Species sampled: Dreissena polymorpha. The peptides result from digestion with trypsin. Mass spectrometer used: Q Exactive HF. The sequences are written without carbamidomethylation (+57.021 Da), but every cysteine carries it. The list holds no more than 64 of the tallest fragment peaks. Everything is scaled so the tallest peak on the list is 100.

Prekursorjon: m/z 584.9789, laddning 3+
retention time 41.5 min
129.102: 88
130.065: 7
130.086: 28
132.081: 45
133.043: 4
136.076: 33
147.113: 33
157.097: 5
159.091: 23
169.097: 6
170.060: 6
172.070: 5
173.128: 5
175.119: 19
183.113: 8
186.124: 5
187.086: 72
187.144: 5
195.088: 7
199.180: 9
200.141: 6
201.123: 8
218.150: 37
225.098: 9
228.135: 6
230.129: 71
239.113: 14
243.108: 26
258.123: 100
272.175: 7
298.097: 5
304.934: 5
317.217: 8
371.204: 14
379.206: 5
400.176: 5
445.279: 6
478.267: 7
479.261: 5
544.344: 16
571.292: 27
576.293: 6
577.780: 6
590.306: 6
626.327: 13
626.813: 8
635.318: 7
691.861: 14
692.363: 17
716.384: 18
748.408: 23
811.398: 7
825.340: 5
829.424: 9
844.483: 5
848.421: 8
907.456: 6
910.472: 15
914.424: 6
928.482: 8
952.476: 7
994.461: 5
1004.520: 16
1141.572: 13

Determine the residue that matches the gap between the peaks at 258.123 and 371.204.
Spacing 113.081 -> leucine or isoleucine (L/I), residue mass 113.084.

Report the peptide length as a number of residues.
16 residues long.

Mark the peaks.
y1 147.113, y2 218.150, y3 317.217, y5 445.279, y6 544.344, y8 716.384, y9 844.483, y10 1004.520, y11 1141.572, y11++ 571.292, y12++ 635.318, y13++ 691.861, y14++ 748.408, b2 258.123, b3 371.204, y1-H2O 129.102, y1-NH3 130.086, y2-H2O 200.141, y2-NH3 201.123, y12-H2O++ 626.327, y12-NH3++ 626.813, a2 230.129, VG internal 157.097, KG internal 186.124, VGA internal 228.135, HC internal 298.097, LQH internal 379.206, Imm-C(cam) 133.043, Imm-W 159.091, y13++ isotope 692.363

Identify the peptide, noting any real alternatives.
{"AWLLQHCKGDVGAVAK": "confident"}

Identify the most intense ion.
The ion b2 accounts for m/z 258.123: the first 2 residues (AW), charge 1+.

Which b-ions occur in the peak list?
b2 and b3.

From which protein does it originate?
Glucose-6-phosphate isomerase (DPMN_173383, A0A9D4E2K9), residues 231 to 246.